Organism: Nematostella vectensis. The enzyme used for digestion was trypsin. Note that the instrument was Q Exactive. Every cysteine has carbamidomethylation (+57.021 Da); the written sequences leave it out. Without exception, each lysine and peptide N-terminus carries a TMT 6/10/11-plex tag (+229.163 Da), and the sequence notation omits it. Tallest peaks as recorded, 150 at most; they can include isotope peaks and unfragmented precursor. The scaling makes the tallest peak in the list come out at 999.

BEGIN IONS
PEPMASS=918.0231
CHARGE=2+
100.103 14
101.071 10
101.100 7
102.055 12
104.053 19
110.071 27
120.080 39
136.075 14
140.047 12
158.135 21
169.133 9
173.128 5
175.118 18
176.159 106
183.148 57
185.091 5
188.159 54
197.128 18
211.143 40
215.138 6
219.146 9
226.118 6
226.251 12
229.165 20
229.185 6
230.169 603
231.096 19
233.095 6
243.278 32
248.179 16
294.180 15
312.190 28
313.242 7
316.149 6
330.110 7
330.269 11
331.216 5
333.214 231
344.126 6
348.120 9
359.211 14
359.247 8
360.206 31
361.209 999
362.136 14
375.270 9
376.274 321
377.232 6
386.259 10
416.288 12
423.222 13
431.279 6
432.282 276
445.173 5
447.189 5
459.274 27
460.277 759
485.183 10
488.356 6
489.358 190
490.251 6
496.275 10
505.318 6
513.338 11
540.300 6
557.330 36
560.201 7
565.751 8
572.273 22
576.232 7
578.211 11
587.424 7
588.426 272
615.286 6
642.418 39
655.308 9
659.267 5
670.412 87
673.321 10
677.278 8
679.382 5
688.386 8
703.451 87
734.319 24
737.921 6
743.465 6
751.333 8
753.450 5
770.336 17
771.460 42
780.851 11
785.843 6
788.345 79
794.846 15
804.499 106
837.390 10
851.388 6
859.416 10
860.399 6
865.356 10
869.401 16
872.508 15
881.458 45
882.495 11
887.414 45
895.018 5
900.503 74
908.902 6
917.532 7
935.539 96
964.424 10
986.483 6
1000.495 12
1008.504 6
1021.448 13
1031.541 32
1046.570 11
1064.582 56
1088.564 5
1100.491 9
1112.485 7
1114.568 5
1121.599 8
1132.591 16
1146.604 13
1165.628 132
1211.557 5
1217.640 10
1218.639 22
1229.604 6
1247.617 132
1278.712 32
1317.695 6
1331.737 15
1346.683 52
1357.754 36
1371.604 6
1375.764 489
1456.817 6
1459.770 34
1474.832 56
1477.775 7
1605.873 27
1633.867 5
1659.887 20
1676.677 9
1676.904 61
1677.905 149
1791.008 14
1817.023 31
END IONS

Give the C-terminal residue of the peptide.
Lysine, written K.

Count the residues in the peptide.
Length: 12 residues.

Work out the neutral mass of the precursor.
1834.032 Da [(m/z − 1.00728) × 2].

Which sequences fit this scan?
* MVPITEMTDVLK, 99%

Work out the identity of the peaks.
mz,ion
102.055,Imm-E
104.053,Imm-M
169.133,int VP-CO
183.148,int PI-CO
197.128,int VP
211.143,int PI
215.138,int IT
230.169,tag ion
231.096,int TE
233.095,int MT
294.180,int PIT-H2O
312.190,int PIT
316.149,int TDV
330.110,int MTD-H2O
333.214,a(1)
344.126,int TEM-H2O
348.120,int MTD
359.247,y(1)-NH3
361.209,b(1)
362.136,int TEM
376.274,y(1)
432.282,a(2)
447.189,int MTDV
460.277,b(2)
489.358,y(2)
557.330,b(3)
572.273,int PITEM
588.426,y(3)
642.418,a(4)
670.412,b(4)
673.321,int PITEMT
679.382,y(10)-H2O^2
688.386,y(10)^2
703.451,y(4)
737.921,y(11)^2
743.465,a(5)
753.450,b(5)-H2O
771.460,b(5)
804.499,y(5)
872.508,a(6)
882.495,b(6)-H2O
900.503,b(6)
935.539,y(6)
1031.541,b(7)
1046.570,y(7)-H2O
1064.582,y(7)
1132.591,b(8)
1165.628,y(8)
1229.604,b(9)-H2O
1247.617,b(9)
1278.712,y(9)
1346.683,b(10)
1357.754,y(10)-H2O
1375.764,y(10)
1456.817,y(11)-H2O
1459.770,b(11)
1474.832,y(11)